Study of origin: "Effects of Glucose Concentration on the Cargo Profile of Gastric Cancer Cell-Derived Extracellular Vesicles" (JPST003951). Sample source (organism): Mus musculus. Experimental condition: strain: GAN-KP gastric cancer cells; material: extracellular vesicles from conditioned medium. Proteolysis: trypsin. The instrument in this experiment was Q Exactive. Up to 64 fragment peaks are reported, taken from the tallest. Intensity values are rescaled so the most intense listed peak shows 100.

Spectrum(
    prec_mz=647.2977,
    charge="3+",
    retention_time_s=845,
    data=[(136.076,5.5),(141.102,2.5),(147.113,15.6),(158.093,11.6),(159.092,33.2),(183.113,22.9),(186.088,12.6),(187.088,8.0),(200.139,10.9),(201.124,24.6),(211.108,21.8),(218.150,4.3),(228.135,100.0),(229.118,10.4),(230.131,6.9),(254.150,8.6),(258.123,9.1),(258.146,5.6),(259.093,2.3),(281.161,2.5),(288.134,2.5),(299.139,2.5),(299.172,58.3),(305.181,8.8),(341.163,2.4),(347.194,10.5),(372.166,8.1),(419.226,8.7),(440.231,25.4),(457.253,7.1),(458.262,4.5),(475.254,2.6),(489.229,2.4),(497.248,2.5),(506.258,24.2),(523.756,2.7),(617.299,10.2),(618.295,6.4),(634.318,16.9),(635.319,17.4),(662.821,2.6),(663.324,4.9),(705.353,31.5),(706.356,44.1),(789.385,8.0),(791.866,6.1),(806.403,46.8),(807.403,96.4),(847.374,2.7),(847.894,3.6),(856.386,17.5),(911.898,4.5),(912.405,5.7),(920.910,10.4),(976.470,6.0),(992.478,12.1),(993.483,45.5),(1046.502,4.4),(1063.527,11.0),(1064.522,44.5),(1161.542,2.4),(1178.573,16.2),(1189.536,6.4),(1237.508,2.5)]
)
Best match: VEEEEERC[+57.0215]QYLQAEK
Match probability: 0.99
Lower-ranked matches: none found
Modified residues: carbamidomethylation on C8; Elemental formula: C80H126N22O32S; Explained intensity: 19%; Backbone bonds with an ion: 8 of 14; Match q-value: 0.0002; Source protein: Myosin-9 (Myh9, Q8VDD5); Residues: 924-938; Precursor neutral mass: 1938.871 Da
Annotation: immonium Y 136.08; y1 147.11; a2 201.12; b2-H2O 211.11; b2 229.12; y2-H2O 258.15; y3 347.19; y7^2 440.23; y4 475.25; y10^2 662.82; y12^2 791.87; y13-H2O^2 847.37; y13^2 856.39; y14-H2O^2 911.90; y14-NH3^2 912.41; y14^2 920.91; y9-NH3 1178.57